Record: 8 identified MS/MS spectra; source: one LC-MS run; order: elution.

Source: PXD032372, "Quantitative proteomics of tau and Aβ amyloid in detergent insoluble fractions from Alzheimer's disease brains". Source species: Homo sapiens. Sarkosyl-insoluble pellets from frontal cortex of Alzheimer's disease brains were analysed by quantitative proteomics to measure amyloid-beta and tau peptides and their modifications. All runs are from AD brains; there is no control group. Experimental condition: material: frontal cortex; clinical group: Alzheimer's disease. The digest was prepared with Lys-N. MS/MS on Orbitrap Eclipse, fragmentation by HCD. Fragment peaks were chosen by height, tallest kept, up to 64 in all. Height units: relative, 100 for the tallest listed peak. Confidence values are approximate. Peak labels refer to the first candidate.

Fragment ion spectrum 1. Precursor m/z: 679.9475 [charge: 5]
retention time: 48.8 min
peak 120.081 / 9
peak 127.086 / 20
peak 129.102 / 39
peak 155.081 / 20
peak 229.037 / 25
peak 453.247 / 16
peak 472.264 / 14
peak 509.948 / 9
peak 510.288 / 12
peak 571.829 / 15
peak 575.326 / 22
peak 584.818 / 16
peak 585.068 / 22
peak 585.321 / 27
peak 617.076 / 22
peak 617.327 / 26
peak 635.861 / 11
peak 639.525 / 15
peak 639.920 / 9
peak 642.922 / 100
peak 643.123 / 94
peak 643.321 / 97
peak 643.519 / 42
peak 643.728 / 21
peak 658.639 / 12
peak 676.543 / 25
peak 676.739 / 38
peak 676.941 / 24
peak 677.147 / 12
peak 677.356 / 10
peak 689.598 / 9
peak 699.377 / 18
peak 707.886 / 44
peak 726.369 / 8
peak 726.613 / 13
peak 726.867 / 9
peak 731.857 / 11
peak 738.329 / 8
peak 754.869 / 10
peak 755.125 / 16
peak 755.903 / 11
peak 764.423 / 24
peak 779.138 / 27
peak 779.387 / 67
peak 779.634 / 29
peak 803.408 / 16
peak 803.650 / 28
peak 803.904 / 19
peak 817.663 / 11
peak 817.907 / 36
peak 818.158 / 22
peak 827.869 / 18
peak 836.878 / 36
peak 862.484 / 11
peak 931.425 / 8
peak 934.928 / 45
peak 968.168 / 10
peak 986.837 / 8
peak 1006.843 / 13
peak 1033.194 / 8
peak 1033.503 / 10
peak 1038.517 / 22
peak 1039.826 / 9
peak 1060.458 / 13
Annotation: 571.829 (y12²⁺) | 635.861 (y14²⁺) | 453.247 (y15³⁺) | 707.886 (y16²⁺) | 472.264 (y16³⁺) | 764.423 (y17²⁺) | 509.948 (y17³⁺) | 862.484 (y19²⁺) | 575.326 (y19³⁺) | 1038.517 (y31³⁺) | 642.922 (y32⁵⁺) | 931.425 (b9) | 1060.458 (b10) | 836.878 (b15²⁺) | 934.928 (b17²⁺) | 699.377 (y7-NH3) | 755.903 (y17-NH3²⁺) | 827.869 (b15-H2O²⁺) | 676.543 (prec-NH3⁵⁺) | 120.081 (Imm-F) | 643.123 (y32⁵⁺ isotope) | 643.321 (y32⁵⁺ 2nd isotope) | 643.519 (y32⁵⁺ 3rd isotope) | 676.739 (prec-NH3⁵⁺ isotope) | 676.941 (prec-NH3⁵⁺ 2nd isotope) | 677.147 (prec-NH3⁵⁺ 3rd isotope)
Top hit: KGPPDFSSDEEREPTPVLGSGAAAAGRSRAAVGR (prob. 90%)
Elemental formula: C142H231N47O50
Explained intensity: 53%
Cleavages seen: 10 of 33
Source protein: Lamina-associated polypeptide 2, isoform alpha (TMPO, P42166)
Neutral mass: 3394.701 Da

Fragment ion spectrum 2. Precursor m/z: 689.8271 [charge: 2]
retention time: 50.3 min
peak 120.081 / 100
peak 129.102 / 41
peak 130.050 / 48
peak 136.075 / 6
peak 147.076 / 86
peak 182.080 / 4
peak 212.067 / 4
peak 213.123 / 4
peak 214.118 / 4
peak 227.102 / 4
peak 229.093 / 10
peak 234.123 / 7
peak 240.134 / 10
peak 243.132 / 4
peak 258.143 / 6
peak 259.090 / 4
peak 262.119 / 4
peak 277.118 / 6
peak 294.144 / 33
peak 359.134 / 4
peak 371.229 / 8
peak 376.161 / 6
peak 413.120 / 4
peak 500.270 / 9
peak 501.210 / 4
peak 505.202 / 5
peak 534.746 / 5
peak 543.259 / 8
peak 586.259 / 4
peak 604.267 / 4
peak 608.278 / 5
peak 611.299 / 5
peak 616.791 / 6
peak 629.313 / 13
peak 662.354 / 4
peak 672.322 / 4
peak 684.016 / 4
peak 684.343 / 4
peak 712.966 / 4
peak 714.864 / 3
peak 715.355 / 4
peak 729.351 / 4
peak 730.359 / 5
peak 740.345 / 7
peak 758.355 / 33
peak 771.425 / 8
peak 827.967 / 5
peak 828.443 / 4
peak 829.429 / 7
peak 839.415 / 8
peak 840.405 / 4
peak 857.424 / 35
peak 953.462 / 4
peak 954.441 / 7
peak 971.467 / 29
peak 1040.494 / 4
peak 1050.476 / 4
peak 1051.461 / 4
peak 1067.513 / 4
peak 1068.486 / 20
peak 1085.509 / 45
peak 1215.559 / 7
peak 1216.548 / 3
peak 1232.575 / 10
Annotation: 147.076 (y1) | 294.144 (y2) | 258.143 (b2) | 371.229 (b3) | 500.270 (b4) | 629.313 (b5) | 758.355 (b6) | 857.424 (b7) | 971.467 (b8) | 1085.509 (b9) | 543.259 (b9²⁺) | 1232.575 (b10) | 616.791 (b10²⁺) | 130.050 (y1-NH3) | 277.118 (y2-NH3) | 505.202 (y4-NH3) | 604.267 (y5-NH3) | 240.134 (b2-H2O) | 611.299 (b5-H2O) | 740.345 (b6-H2O) | 839.415 (b7-H2O) | 953.462 (b8-H2O) | 954.441 (b8-NH3) | 1068.486 (b9-NH3) | 534.746 (b9-NH3²⁺) | 1215.559 (b10-NH3) | 608.278 (b10-NH3²⁺) | 730.359 (a6) | 829.429 (a7) | 214.118 (internal-VN) | 229.093 (internal-NN) | 234.123 (internal-NF-CO) | 243.132 (internal-EL) | 259.090 (internal-EE) | 262.119 (internal-NF) | 376.161 (internal-NNF) | 120.081 (Imm-F)
Top hit: KELEEEVNNFQ (prob. 99%)
Elemental formula: C59H91N15O23
Explained intensity: 81%
Cleavages seen: 9 of 10
Source protein: Septin-11 (SEPTIN11, Q9NVA2)
Neutral mass: 1377.640 Da

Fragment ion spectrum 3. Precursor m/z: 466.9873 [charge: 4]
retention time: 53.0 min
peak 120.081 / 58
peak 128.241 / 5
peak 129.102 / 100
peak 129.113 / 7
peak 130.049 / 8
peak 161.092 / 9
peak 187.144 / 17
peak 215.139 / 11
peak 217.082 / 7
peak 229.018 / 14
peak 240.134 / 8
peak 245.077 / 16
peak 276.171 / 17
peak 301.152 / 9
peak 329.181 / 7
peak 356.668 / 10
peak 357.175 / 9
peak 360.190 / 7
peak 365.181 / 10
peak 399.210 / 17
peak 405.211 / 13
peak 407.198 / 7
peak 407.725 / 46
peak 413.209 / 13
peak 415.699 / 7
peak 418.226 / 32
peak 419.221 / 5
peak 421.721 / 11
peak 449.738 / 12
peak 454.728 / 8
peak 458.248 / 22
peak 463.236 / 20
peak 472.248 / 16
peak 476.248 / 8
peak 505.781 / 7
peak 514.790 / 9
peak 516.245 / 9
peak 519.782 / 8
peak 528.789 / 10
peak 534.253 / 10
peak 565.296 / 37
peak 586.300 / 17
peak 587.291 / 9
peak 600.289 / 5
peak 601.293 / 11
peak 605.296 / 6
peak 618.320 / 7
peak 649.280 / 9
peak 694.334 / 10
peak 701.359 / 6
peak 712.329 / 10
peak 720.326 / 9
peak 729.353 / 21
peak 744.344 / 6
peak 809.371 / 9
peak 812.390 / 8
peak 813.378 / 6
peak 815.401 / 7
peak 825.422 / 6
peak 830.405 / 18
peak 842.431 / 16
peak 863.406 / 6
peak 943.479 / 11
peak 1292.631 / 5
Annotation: 161.092 (y2) | 418.226 (y4) | 565.296 (y5) | 694.334 (y6) | 809.371 (y7) | 601.293 (b5) | 301.152 (b5²⁺) | 729.353 (b6) | 365.181 (b6²⁺) | 842.431 (b7) | 421.721 (b7²⁺) | 943.479 (b8) | 472.248 (b8²⁺) | 528.789 (b9²⁺) | 586.300 (b10²⁺) | 712.329 (b6-NH3) | 356.668 (b6-NH3²⁺) | 825.422 (b7-NH3) | 413.209 (b7-NH3²⁺) | 463.236 (b8-H2O²⁺) | 519.782 (b9-H2O²⁺) | 701.359 (a6) | 187.144 (internal-IT-CO) | 215.139 (internal-IT) | 217.082 (internal-DE-CO) | 245.077 (internal-DE) | 276.171 (internal-FK) | 329.181 (internal-KEA) | 357.175 (internal-DQI) | 405.211 (internal-EFK) | 476.248 (internal-FKEA) | 534.253 (internal-EFKE) | 120.081 (Imm-F)
Top hit: KNKDDQITLDEFKEAA (prob. 99%)
Elemental formula: C80H129N21O30
Explained intensity: 54%
Cleavages seen: 9 of 15
Source protein: Visinin-like protein 1 (VSNL1, P62760)
Neutral mass: 1863.920 Da

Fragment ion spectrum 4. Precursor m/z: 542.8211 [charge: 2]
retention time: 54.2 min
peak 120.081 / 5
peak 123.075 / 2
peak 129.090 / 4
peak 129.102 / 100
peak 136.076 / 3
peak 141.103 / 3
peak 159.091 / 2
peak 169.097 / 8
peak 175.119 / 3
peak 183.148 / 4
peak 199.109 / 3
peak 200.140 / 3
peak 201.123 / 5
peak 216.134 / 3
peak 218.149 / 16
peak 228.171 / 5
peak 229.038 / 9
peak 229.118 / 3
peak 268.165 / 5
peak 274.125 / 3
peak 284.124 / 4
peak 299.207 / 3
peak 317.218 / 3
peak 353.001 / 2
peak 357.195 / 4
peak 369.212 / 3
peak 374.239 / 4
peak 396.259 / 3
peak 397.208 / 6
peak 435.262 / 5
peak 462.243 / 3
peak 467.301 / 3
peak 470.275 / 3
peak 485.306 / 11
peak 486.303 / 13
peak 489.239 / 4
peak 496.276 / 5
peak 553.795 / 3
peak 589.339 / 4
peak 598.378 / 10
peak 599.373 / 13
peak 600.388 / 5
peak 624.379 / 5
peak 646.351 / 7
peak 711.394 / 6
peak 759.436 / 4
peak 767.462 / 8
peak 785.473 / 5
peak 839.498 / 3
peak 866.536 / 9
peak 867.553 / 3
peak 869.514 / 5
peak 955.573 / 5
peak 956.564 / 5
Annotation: 374.239 (y3) | 869.514 (y8) | 435.262 (y8²⁺) | 216.134 (b2) | 711.394 (b7) | 839.498 (b8) | 229.118 (y2-NH3) | 199.109 (b2-NH3)
Top hit: KSPADIVKNL (prob. 90%)
Elemental formula: C48H85N13O15
Explained intensity: 9%
Cleavages seen: 3 of 9
Source protein: Calcium-binding protein 39 (CAB39, Q9Y376)
Neutral mass: 1083.628 Da

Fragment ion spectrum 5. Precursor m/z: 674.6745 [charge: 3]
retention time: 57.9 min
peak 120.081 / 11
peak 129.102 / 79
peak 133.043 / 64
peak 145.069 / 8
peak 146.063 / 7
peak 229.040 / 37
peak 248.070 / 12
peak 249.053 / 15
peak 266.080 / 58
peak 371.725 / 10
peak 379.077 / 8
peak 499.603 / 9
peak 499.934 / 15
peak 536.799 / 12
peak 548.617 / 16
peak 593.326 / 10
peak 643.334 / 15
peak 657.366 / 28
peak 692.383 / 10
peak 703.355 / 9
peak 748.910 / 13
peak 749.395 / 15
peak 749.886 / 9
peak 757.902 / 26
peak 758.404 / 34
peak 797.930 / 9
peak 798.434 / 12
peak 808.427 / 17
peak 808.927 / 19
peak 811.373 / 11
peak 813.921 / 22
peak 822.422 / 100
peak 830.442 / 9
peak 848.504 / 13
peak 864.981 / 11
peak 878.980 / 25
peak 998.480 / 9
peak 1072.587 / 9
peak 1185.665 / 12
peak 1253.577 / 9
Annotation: 266.080 (y2) | 848.504 (b8) | 1072.587 (b10) | 536.799 (b10²⁺) | 1185.665 (b11) | 657.366 (b12²⁺) | 757.902 (b14²⁺) | 822.422 (b15²⁺) | 878.980 (b16²⁺) | 248.070 (y2-H2O) | 811.373 (y14-NH3²⁺) | 692.383 (b13-NH3²⁺) | 748.910 (b14-H2O²⁺) | 749.395 (b14-NH3²⁺) | 813.921 (b15-NH3²⁺) | 133.043 (Imm-C(cam)) | 758.404 (b14²⁺ isotope)
Top hit: KALADLVHSHIQSNELC[Carbamidomethyl]S (prob. 90%)
Elemental formula: C85H140N26O29S
Explained intensity: 57%
Cleavages seen: 7 of 17
Source protein: Ferrochelatase, mitochondrial (FECH, P22830)
Neutral mass: 2021.002 Da

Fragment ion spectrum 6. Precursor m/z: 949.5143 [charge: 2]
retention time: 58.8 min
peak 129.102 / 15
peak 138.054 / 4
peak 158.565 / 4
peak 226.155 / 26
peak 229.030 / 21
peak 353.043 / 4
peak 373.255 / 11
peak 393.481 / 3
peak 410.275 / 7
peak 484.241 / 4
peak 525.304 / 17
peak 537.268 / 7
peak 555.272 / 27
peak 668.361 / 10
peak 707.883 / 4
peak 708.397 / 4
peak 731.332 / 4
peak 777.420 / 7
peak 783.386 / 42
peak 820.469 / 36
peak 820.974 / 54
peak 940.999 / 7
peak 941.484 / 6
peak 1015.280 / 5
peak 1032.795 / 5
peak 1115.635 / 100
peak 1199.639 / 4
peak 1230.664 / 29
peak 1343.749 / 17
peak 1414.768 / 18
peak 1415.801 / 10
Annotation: 373.255 (y3) | 1115.635 (y10) | 1230.664 (y11) | 1343.749 (y12) | 1414.768 (y13) | 820.469 (y15²⁺) | 484.241 (b4) | 555.272 (b5) | 668.361 (b6) | 783.386 (b7) | 537.268 (b5-H2O) | 940.999 (prec-NH3²⁺) | 226.155 (internal-PK) | 410.275 (internal-PKAI) | 525.304 (internal-PKAID) | 820.974 (y15²⁺ isotope)
Top hit: [Acetyl]-SEPKAIDPKLSTTDRVV (prob. 90%)
Elemental formula: C82H140N22O29
Explained intensity: 80%
Cleavages seen: 6 of 16
Source protein: Protein phosphatase 3 catalytic subunit alpha (PPP3CA, Q08209)
Neutral mass: 1897.014 Da

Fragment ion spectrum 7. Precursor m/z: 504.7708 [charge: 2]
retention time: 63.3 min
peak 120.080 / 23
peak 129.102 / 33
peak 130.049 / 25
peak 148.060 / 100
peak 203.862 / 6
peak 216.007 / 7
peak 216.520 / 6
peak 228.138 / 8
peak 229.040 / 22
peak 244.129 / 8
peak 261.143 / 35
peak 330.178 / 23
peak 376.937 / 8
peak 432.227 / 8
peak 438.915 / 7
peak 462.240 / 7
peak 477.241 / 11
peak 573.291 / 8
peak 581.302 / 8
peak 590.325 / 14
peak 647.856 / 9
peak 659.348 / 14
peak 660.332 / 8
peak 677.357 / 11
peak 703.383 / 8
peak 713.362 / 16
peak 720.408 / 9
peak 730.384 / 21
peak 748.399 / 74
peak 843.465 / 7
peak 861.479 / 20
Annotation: 148.060 (y1) | 261.143 (y2) | 477.241 (b4) | 590.325 (b5) | 677.357 (b6) | 748.399 (b7) | 861.479 (b8) | 130.049 (y1-H2O) | 573.291 (b5-NH3) | 659.348 (b6-H2O) | 660.332 (b6-NH3) | 330.178 (b6-H2O²⁺) | 730.384 (b7-H2O) | 843.465 (b8-H2O) | 120.080 (Imm-F)
Top hit: KSFNLSALE (prob. 99%)
Elemental formula: C45H73N11O15
Explained intensity: 70%
Cleavages seen: 5 of 8
Source protein: Acylamino-acid-releasing enzyme (APEH, P13798)
Neutral mass: 1007.527 Da

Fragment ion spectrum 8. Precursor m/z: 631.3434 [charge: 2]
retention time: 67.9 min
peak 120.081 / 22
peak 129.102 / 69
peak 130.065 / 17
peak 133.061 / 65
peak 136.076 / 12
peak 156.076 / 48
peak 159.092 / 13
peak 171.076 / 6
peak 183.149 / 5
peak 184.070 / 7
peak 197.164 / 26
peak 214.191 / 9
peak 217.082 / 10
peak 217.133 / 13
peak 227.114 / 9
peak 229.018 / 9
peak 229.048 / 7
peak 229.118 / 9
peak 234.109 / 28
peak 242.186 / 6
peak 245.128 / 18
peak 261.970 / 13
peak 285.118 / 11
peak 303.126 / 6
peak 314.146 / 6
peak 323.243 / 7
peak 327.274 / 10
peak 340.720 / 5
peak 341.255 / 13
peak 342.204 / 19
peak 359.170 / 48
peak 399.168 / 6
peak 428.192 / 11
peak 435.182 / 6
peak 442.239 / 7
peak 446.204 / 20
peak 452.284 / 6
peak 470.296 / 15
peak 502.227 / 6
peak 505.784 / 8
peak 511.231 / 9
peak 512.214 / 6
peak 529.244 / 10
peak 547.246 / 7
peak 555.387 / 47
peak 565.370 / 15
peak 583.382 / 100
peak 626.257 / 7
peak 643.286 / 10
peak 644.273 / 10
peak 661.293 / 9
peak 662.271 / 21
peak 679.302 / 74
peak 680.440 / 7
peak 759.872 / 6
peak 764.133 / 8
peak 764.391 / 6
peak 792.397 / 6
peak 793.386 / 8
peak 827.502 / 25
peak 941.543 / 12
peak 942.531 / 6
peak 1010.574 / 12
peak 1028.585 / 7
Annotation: 133.061 (y1) | 234.109 (y2) | 435.182 (y4) | 679.302 (y6) | 792.397 (y7) | 242.186 (b2) | 341.255 (b3) | 470.296 (b4) | 583.382 (b5) | 680.440 (b6) | 340.720 (b6²⁺) | 827.502 (b7) | 941.543 (b8) | 1028.585 (b9) | 217.082 (y2-NH3) | 303.126 (y3-H2O) | 661.293 (y6-H2O) | 662.271 (y6-NH3) | 323.243 (b3-H2O) | 452.284 (b4-H2O) | 565.370 (b5-H2O) | 1010.574 (b9-H2O) | 505.784 (b9-H2O²⁺) | 214.191 (a2) | 555.387 (a5) | 217.133 (internal-PF-CO) | 229.118 (internal-VE) | 245.128 (internal-PF) | 342.204 (internal-IVE) | 359.170 (internal-PFN) | 446.204 (internal-PFNS) | 120.081 (Imm-F)
Top hit: KIVEIPFNSTN (prob. 99%)
Elemental formula: C57H92N14O18
Explained intensity: 63%
Cleavages seen: 9 of 10
Source protein: Sodium/potassium-transporting ATPase subunit alpha-1 (ATP1A1, P05023)
Neutral mass: 1260.672 Da